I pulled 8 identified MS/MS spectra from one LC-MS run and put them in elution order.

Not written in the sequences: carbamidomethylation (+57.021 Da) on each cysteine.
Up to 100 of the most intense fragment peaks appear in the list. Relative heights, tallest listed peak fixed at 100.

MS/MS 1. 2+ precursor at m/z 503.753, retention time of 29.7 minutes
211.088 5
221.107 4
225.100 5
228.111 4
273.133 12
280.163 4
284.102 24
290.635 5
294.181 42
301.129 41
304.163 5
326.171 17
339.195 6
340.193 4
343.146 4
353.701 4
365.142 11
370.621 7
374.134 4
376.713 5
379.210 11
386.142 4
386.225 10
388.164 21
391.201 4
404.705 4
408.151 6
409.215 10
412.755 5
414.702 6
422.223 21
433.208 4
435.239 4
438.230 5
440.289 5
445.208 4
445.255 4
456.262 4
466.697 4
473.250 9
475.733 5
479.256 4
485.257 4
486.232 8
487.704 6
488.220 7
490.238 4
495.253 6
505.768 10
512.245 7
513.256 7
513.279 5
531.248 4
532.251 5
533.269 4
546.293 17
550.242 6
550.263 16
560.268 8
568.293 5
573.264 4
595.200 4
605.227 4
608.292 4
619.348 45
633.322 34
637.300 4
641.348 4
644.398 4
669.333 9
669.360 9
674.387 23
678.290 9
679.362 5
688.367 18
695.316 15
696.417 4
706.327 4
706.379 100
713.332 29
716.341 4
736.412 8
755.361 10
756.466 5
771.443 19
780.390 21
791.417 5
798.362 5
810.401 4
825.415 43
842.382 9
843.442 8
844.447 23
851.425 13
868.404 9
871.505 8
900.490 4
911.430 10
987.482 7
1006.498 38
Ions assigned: a(2) (273.13), y(2) (294.18), b(2) (301.13), int(PID) (326.17), b(3) (388.16), y(3)-H2O (391.20), y(3) (409.22), y(7) 2+ (422.22), int(HSPI) (435.24), y(5) (619.35), y(6)-H2O (688.37), b(6)-H2O (695.32), y(6) (706.38), b(6) (713.33), b(7)-H2O (842.38), y(7) (843.44), prec (1006.50)
Putative peptide: YHSPIDFK - secure
Mods: none | Molecular formula: C48H67N11O13 | Monoisotopic mass: 1005.4920 Da | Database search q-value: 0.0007

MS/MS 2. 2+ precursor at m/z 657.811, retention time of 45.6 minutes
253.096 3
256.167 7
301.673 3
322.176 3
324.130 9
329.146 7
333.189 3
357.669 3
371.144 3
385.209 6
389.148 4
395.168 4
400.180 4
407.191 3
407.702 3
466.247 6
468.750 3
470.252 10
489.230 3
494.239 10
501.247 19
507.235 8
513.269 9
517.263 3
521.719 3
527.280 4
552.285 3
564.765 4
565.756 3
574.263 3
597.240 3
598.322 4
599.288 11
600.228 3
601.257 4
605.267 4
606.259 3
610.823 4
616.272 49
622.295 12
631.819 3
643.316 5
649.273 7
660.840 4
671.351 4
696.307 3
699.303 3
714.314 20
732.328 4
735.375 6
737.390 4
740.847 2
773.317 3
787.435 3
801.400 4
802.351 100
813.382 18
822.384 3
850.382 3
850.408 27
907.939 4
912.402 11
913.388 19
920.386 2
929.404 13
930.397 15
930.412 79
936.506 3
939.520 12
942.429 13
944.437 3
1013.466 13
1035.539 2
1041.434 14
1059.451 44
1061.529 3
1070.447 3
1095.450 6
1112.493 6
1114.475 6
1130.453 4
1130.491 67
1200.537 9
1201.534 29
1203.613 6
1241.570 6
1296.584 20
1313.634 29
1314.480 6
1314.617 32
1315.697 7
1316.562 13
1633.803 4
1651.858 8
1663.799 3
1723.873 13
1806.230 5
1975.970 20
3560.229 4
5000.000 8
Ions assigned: b(3) (256.17), int(AEQ) (329.15), b(4) (385.21), y(3) (501.25), b(5) (513.27), y(7)-NH3 2+ (521.72), y(8) 2+ (565.76), y(9) 2+ (601.26), y(4) (616.27), y(5) (802.35), y(6)-H2O (912.40), y(6)-NH3 (913.39), y(6) (930.41), y(7)-H2O (1041.43), y(7) (1059.45), y(8)-H2O (1112.49), y(8) (1130.49), y(9) (1201.53), prec (1314.62)
Putative peptide: LAAEQWDYYR - secure
Mods: none | Molecular formula: C61H83N15O18 | Monoisotopic mass: 1313.6041 Da | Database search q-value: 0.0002

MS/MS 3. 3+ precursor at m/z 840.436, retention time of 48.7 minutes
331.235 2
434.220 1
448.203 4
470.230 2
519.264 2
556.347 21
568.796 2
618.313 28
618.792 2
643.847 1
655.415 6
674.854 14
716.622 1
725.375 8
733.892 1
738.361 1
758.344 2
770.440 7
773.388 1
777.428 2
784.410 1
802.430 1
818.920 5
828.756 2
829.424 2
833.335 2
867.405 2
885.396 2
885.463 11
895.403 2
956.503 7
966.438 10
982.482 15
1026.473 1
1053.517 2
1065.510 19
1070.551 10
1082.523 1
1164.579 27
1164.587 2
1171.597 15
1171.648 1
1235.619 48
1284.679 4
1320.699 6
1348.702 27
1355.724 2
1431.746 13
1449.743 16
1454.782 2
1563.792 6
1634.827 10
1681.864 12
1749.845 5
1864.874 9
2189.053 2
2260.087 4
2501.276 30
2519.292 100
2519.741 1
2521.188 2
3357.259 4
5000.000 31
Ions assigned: y(3) (331.24), b(9) 2+ (448.20), y(5) (556.35), b(13) 2+ (618.31), y(6) (655.42), b(14) 2+ (674.85), b(15) 2+ (725.38), b(8) (758.34), y(7) (770.44), b(16)-H2O 2+ (773.39), y(15) 2+ (777.43), a(9) (867.41), y(8) (885.46), b(9) (895.40), y(9) (956.50), b(10) (966.44), b(20) 2+ (982.48), y(10)-NH3 (1053.52), b(11) (1065.51), y(10) (1070.55), b(12) (1164.58), y(11) (1171.60), b(13) (1235.62), y(12) (1284.68), a(14) (1320.70), b(14) (1348.70), y(13) (1355.72), b(15)-H2O (1431.75), b(15) (1449.74), y(14) (1454.78), b(16) (1563.79), b(17) (1634.83), b(18) (1749.85), b(19) (1864.87), b(22) (2189.05), b(23) (2260.09), prec (2519.29)
Putative peptide: DSSGRPTGHAVVALTNADDVPQALK - secure
Mods: none | Molecular formula: C106H175N33O38 | Monoisotopic mass: 2518.2776 Da | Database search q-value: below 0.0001

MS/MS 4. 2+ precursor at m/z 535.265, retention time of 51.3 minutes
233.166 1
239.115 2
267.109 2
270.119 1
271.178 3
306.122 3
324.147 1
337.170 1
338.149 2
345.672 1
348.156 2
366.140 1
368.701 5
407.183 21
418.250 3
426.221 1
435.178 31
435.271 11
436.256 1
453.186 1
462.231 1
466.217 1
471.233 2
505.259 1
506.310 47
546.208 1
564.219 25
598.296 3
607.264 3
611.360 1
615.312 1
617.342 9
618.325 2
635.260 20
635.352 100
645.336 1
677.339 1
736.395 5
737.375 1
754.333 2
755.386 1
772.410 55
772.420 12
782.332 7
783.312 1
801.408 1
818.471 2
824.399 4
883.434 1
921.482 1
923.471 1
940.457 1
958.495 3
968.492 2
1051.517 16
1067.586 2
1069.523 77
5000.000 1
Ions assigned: int(HE-CO) (239.12), int(HE) (267.11), y(2)-NH3 (271.18), int(WH) (324.15), int(HEA) (338.15), int(EAF) (348.16), a(3) (407.18), y(3)-NH3 (418.25), b(3) (435.18), y(3) (435.27), int(WHE) (453.19), y(7)-NH3 2+ (471.23), y(4) (506.31), b(4)-H2O (546.21), b(4) (564.22), a(5) (607.26), y(5)-H2O (617.34), y(5)-NH3 (618.33), b(5) (635.26), y(5) (635.35), a(6) (754.33), y(6)-NH3 (755.39), y(6) (772.41), b(6) (782.33), y(7) (958.50), prec (1069.52)
Putative peptide: [Gln->pyro-Glu]-QWHEAFLR - secure
Mods: cyclisation to pyroglutamate on the N-terminus | Molecular formula: C51H68N14O12 | Monoisotopic mass: 1068.5141 Da | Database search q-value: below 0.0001

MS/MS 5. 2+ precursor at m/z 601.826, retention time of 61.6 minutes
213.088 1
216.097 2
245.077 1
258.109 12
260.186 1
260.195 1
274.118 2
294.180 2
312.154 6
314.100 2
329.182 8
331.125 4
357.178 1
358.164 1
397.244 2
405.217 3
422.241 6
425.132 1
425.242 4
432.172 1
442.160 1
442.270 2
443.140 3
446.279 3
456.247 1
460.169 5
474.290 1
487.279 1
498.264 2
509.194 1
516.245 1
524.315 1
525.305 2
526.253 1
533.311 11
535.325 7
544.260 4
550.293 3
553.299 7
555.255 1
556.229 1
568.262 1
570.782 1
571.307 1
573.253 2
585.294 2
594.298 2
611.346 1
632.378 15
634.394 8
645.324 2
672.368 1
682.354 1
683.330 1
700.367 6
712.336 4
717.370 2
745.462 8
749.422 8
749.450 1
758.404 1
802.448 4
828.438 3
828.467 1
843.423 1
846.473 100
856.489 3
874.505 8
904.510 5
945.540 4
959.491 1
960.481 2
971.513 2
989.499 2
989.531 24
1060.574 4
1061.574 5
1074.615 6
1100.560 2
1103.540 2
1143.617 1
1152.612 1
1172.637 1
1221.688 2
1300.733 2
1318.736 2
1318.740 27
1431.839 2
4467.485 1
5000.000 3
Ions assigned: b(3) (258.11), y(2) (294.18), int(DVP) (312.15), a(4) (329.18), b(4) (357.18), y(3)-NH3 (405.22), y(3) (422.24), int(PDVL) (425.24), int(DVLQ) (456.25), y(4) (535.33), int(PDVLQ) (553.30), y(5) (634.39), int(PDVLQF) (700.37), y(6) (749.42), y(7)-H2O (828.47), y(7) (846.47), y(8) (945.54), y(9) (1060.57)
Putative peptide: AADVPDVLQFK - secure
Mods: none | Molecular formula: C55H87N13O17 | Monoisotopic mass: 1201.6343 Da | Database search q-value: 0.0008
Further peaks fit a co-eluting peptide: TVDGIPFGITSNKDVLK, 3+, precursor 602.00. Ions: y(4) (474.29), y(8) (904.51), y(10) (1074.62), y(11) (1221.69), y(12) (1318.74)

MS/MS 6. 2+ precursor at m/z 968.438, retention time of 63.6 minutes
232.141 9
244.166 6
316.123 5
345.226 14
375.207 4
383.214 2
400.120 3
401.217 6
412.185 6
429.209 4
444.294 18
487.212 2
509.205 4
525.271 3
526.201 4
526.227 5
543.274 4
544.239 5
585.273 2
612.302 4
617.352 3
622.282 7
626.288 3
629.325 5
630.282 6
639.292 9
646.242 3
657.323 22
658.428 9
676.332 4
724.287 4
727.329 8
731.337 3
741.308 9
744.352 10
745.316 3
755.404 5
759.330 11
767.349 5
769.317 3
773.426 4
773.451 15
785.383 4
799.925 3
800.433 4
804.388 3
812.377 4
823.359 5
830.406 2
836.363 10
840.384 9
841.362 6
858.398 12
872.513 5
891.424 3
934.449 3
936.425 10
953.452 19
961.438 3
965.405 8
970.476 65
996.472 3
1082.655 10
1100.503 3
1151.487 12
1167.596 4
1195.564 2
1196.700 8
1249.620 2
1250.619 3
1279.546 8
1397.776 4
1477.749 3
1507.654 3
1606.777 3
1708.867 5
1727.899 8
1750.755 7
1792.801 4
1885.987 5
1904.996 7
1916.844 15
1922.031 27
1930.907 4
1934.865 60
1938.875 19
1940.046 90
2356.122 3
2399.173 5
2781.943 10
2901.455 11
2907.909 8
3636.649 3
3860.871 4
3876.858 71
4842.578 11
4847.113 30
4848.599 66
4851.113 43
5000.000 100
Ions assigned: y(2) (244.17), b(4) (316.12), y(3) (375.21), a(5) (401.22), b(5)-NH3 (412.19), b(5) (429.21), b(6)-H2O (526.23), b(6) (544.24), a(7) (629.33), b(7) (657.32), y(6) (676.33), y(12)-H2O 2+ (745.32), b(8) (785.38), y(7) (836.36), b(9)-H2O (953.45), y(8) (965.41), b(10) (1100.50), y(9) (1151.49), y(10) (1279.55), y(12) (1507.65)
Putative peptide: GSNGIDIQWECTAEMPK - probable
Mods: only the fixed ones | Molecular formula: C81H126N22O29S2 | Monoisotopic mass: 1934.8502 Da | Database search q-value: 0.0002

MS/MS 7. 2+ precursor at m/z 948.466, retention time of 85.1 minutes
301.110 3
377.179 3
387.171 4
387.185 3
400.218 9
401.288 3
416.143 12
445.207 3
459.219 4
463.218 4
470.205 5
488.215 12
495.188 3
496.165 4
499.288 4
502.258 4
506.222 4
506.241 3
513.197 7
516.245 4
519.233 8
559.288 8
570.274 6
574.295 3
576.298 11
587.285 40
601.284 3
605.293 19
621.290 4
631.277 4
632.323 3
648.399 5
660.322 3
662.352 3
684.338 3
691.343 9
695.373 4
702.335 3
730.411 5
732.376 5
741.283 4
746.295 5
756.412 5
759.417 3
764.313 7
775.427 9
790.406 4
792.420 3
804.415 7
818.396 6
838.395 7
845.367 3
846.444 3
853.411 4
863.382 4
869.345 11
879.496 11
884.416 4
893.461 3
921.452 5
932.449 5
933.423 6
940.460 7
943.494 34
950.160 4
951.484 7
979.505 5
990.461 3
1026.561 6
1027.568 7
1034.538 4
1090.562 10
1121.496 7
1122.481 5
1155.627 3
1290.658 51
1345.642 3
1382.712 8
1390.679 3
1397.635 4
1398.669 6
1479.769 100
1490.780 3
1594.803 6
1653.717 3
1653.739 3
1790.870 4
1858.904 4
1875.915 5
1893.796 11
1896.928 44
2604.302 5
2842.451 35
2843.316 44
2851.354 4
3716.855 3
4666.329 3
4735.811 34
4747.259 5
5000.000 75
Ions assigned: b(4) (400.22), b(5) (499.29), y(4) (519.23), y(5) (632.32), b(6) (662.35), b(7) (775.43), y(6) (818.40), y(7) (933.42), y(9) (1121.50), y(11) (1397.64)
Putative peptide: LTNAVYLGMDWLCPSR - probable
Mods: only the fixed ones | Molecular formula: C84H130N22O24S2 | Monoisotopic mass: 1894.9070 Da | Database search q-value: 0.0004
Further peaks fit a co-eluting peptide: ADNDPPMQFTETFLLR, 2+, precursor 947.96. Ions: y(3) (401.29), b(4) (416.14), b(5) (513.20), b(7) (741.28), b(8) (869.35), y(7) (879.50), y(8) (1026.56), y(11) (1382.71), y(12) (1479.77), y(13) (1594.80)

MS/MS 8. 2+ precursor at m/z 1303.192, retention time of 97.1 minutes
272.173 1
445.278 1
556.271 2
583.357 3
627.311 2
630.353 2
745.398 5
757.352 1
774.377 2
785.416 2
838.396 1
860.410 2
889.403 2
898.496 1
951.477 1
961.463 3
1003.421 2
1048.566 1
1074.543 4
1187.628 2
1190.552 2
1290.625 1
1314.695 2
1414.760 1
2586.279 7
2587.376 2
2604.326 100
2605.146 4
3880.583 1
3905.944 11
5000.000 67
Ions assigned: y(2) (272.17), y(5) (583.36), y(7) (785.42), b(7) (838.40), y(8) (898.50), b(8) (951.48)
Putative peptide: ITHEIDELTQIVTDVISDPTLPR - probable
Mods: none | Molecular formula: C114H189N29O40 | Monoisotopic mass: 2604.3647 Da | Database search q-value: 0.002

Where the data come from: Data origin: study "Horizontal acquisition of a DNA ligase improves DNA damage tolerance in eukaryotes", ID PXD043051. Sample from Adineta vaga. Experimental condition: material: whole animal soluble protein extract. Proteins were proteolysed with trypsin. Spectrometer: timsTOF Pro.